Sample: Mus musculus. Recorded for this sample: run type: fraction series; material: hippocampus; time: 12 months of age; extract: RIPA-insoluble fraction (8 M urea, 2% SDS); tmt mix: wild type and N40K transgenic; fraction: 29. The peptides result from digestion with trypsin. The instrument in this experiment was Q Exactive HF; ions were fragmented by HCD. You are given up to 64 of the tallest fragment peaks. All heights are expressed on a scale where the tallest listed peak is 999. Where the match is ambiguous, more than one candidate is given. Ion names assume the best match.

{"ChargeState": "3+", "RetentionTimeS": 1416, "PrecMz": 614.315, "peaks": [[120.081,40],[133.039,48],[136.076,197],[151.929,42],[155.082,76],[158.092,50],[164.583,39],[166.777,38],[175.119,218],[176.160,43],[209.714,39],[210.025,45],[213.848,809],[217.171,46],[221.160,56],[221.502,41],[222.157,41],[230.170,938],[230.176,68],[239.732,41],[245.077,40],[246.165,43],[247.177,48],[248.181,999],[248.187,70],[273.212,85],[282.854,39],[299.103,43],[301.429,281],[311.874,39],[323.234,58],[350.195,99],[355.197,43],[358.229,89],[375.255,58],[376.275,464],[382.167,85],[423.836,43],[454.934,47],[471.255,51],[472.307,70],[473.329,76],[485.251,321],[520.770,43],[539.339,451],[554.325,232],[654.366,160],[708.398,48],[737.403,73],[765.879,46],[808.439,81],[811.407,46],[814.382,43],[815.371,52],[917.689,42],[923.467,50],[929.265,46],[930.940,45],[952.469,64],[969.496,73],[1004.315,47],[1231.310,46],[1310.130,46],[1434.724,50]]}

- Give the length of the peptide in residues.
  Number of residues: 12.

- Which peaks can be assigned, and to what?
  230.170 whole tag
376.275 y1
539.339 y2
485.251 b7 2+
554.325 b3-NH3
136.076 imm(Y)
654.366 y3
358.229 b1
808.439 y5-CH4SO
737.403 y4-CH4SO
969.496 b7
952.469 b7-NH3
923.467 y6-CH4SO
708.398 b5-NH3
520.770 b8 2+

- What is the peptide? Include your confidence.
  (tmt)-QRGPGEDAM(ox)DYK(tmt)
Estimated confidence: almost certain, 99%

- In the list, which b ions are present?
  b1, b7 and b8.

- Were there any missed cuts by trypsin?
  No cut occurred after R2, so the count is 1.

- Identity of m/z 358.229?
  At m/z 358.229: b1, corresponding to the first residue (Q), charge 1+.